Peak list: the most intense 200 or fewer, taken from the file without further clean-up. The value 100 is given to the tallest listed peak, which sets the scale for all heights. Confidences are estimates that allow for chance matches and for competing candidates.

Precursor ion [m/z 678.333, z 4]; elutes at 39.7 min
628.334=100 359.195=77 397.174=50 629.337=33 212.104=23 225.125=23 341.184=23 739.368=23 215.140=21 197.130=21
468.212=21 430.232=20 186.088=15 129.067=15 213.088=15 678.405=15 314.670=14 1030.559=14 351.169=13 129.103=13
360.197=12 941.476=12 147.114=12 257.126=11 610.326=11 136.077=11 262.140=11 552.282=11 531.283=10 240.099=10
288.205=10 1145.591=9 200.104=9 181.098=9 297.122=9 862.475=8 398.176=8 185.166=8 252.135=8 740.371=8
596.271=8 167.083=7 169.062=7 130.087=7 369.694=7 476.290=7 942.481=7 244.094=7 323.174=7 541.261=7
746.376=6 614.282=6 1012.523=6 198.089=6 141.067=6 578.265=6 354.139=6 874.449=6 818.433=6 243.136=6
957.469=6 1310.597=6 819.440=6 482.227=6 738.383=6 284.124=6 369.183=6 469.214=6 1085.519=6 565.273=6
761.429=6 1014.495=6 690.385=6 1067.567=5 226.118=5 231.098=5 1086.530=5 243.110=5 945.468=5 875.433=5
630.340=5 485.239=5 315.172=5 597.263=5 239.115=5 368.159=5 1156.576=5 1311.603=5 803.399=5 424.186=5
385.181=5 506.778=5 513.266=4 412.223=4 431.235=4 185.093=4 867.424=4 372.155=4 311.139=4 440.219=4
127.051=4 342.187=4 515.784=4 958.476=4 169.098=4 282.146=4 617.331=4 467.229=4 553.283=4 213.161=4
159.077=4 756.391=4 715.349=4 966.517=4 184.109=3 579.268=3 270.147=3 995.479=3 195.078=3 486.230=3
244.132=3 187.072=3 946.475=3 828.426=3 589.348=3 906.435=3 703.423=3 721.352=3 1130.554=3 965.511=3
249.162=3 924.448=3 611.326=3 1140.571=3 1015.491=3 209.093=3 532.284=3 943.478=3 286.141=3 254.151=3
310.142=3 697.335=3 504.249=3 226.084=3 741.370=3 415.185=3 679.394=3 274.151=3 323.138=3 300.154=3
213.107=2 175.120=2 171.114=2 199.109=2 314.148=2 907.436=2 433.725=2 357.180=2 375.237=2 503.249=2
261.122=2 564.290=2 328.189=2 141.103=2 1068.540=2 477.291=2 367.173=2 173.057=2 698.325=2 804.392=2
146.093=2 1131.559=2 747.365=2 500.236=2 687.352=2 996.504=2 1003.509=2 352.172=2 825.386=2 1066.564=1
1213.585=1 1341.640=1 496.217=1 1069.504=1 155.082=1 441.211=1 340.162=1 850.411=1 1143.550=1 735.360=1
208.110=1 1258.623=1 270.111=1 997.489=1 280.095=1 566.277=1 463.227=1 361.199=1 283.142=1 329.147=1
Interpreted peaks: 147.114 y1 +K, 262.140 y2 +D, 359.195 y3 +P, 430.232 y4 +A, 531.283 y5 +T, 628.334 y6 +P, 314.670 y6(2+), 756.391 y7 +Q, 941.476 y9 +GQ, 1140.571 y12 +GAA, 804.392 y23(3+), 243.136 b2 +EL, 300.154 b3 +G, 415.185 b4 +D, 614.282 b6 +AQ, 825.386 b8 +PN, 721.352 b13(2+), 129.103 y1-18, 130.087 y1-17, 244.132 y2-18, 341.184 y3-18, 412.223 y4-18, 513.266 y5-18, 610.326 y6-18, 738.383 y7-18, 739.368 y7-17, 369.694 y7-18(2+), 867.424 y8-17, 433.725 y8-18(2+), 924.448 y9-17, 995.479 y10-17, 828.426 y16-18(2+), 225.125 b2-18, 282.146 b3-18, 397.174 b4-18, 468.212 b5-18, 596.271 b6-18, 1310.597 b12-18, 215.140 a2, 129.067 internal-GA, 141.103 internal-AP-28, 159.077 internal-DA-28, 169.098 internal-AP, 171.114 internal-LG, 173.057 internal-GD, 181.098 internal-PT-18, 184.109 internal-PN-28, 185.093 internal-PD-28, 186.088 internal-GQ, 187.072 internal-DA, 199.109 internal-PT, 200.104 internal-AQ, 212.104 internal-PN, 213.088 internal-PD, 226.118 internal-QP, 244.094 internal-GDA, 252.135 internal-PTA-18, 257.126 internal-QQ, 270.147 internal-PTA, 284.124 internal-APD, 286.141 internal-LGD, 314.148 internal-GQQ, 329.147 internal-EGAA, 340.162 internal-QPN, 357.180 internal-LGDA, 372.155 internal-GDAQ, 424.186 internal-PNPD, 482.227 internal-PTAPD, 504.249 internal-PDKY, 552.282 internal-PNPDK, 617.331 internal-PDKYL, 715.349 internal-PNPDKY, 746.376 internal-PDKYLE, 136.077 immonium Y, 213.107 internal-PN+i, 315.172 y6(2+)+i, 342.187 y3-18+i, 360.197 y3+i, 361.199 y3+2i, 398.176 b4-18+i, 431.235 y4+i, 469.214 b5-18+i, 532.284 y5+i, 553.283 internal-PNPDK+i, 611.326 y6-18+i, 629.337 y6+i, 630.340 y6+2i, 740.371 y7-17+i, 741.370 y7-17+2i, 942.481 y9+i, 943.478 y9+2i, 1311.603 b12-18+i
Top candidate: ELGDAQPNPDKYLEGAAGQQPTAPDK (good, 90%)
Modifications: none | Elemental formula: C116H180N32O43 | Theoretical neutral mass: 2709.2882 Da | Intensity explained: 66% | Bonds covered: 15 of 25 | Source protein: Sodium-dependent phosphate transport protein 2B (SLC34A2, O95436) | Measured neutral mass: 2709.303 Da

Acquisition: The sample material stems from Homo sapiens. Fragmentation used: HCD.